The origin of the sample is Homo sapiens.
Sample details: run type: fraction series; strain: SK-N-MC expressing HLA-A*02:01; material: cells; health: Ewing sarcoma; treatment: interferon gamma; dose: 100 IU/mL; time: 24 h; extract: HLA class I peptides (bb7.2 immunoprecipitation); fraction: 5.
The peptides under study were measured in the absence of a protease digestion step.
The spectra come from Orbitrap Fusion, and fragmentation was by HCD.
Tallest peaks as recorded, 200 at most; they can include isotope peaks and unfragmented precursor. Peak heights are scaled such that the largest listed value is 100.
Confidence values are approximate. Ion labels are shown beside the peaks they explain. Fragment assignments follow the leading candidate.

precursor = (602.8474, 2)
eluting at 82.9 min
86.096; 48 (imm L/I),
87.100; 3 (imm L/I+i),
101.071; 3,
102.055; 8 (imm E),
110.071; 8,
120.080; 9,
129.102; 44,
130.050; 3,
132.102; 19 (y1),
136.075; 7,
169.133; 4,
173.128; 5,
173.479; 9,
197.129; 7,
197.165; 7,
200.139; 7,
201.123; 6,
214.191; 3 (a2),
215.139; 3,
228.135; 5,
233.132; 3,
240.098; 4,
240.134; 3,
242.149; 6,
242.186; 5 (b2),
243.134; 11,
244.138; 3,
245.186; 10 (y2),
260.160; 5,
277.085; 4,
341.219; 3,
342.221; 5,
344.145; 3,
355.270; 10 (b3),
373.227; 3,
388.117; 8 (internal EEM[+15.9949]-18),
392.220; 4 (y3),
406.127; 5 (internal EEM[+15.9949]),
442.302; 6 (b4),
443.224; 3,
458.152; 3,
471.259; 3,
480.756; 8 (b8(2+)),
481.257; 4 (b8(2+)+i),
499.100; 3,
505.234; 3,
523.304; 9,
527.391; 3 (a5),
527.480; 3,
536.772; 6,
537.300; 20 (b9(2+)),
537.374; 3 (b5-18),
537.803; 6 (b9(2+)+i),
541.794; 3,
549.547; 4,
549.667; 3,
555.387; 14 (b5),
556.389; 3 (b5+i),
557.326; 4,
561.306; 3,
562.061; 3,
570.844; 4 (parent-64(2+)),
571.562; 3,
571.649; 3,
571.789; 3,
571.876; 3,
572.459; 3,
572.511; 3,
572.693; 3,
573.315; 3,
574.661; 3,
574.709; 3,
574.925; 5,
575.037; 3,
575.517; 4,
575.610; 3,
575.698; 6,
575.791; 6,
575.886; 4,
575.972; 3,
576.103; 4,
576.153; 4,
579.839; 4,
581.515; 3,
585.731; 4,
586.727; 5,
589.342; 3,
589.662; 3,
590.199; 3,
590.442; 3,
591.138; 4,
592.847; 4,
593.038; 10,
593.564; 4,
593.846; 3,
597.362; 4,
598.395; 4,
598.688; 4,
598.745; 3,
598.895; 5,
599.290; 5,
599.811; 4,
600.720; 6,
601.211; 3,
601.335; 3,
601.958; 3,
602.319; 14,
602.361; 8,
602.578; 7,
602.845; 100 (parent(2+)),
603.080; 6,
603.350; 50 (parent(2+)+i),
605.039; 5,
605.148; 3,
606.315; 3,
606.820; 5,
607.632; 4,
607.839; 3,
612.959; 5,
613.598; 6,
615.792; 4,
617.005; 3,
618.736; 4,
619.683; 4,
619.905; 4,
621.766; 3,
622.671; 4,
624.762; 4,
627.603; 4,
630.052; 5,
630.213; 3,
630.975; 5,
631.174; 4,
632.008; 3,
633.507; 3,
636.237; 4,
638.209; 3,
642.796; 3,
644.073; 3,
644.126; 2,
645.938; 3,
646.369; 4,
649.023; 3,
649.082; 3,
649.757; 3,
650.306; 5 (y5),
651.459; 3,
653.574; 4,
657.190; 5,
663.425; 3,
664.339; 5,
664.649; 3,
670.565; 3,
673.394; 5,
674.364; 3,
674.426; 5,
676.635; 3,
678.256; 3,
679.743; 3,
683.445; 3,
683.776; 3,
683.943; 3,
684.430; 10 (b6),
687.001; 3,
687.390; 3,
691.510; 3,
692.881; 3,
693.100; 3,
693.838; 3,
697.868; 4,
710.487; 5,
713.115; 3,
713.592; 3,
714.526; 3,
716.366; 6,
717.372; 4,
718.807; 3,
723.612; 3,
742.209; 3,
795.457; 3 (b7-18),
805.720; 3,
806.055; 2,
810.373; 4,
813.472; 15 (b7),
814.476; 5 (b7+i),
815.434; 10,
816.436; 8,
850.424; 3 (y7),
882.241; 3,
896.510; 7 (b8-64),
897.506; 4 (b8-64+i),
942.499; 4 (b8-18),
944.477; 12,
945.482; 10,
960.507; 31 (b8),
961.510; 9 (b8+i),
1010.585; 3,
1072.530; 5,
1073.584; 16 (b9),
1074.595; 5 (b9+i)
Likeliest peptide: KLLSIEEM[+15.9949]LI
Estimated confidence: 0.99
Elemental formula: C54H97N11O17S; Calculated monoisotopic mass: 1203.6785 Da; Precursor mass error: +1.5 ppm; From protein: Fucose-1-phosphate guanylyltransferase (FPGT, O14772); Protein's organism: Homo sapiens; Precursor neutral mass: 1203.680 Da; Order not fixed by the main ion series: K1-L2